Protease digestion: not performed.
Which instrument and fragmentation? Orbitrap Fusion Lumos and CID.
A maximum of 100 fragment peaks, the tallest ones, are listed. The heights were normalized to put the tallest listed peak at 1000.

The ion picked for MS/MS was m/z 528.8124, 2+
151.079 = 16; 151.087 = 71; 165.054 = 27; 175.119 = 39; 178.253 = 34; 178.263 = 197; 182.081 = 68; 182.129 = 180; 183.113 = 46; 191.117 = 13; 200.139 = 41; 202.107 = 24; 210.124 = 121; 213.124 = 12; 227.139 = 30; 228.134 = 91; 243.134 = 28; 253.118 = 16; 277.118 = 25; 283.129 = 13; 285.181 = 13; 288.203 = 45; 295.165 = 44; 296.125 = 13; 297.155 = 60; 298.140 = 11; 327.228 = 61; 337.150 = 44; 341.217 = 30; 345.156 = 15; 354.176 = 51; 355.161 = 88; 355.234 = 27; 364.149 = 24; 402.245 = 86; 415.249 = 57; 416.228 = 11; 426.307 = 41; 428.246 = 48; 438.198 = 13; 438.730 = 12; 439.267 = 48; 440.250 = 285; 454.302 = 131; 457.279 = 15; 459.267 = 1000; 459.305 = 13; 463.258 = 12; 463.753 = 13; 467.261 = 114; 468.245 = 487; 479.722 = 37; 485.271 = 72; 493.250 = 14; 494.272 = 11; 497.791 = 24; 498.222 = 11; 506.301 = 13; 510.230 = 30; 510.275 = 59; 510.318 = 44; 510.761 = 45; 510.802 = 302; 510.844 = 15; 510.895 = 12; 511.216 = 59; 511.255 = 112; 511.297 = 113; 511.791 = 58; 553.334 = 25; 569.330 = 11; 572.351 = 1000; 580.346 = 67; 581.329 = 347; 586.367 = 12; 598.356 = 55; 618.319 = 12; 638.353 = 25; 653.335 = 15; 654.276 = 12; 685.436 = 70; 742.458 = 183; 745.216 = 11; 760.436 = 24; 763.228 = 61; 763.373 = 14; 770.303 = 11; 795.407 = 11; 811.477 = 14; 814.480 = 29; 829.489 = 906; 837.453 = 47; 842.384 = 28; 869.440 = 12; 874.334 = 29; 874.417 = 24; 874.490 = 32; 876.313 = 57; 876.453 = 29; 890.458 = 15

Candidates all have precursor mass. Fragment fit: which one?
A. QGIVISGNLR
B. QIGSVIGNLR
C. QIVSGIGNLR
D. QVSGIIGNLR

Choose D, QVSGIIGNLR. Totals of matched b and y ions: 5 for A, 7 for B, 9 for C and 12 for D.

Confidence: confident, 99%
Annotated peaks: y5+ = 572.351; y4+ = 459.267; y8+ = 829.489; b5-NH3+ = 468.245; b6-NH3+ = 581.329; y7+ = 742.458; b2-H2O+ = 210.124; b5-H2O+ = 467.261; b2+ = 228.134; b4-NH3+ = 355.161; y3+ = 402.245; b5+ = 485.271; y6+ = 685.436; b6-H2O+ = 580.346; b3-H2O+ = 297.155; y8++ = 415.249; b6+ = 598.356; b4-H2O+ = 354.176; y2+ = 288.203; a2+ = 200.139; y1+ = 175.119; internal-GIIG = 341.217; b7-NH3+ = 638.353; a5+ = 457.279; y8-H2O+ = 811.477; b3-NH3+ = 298.140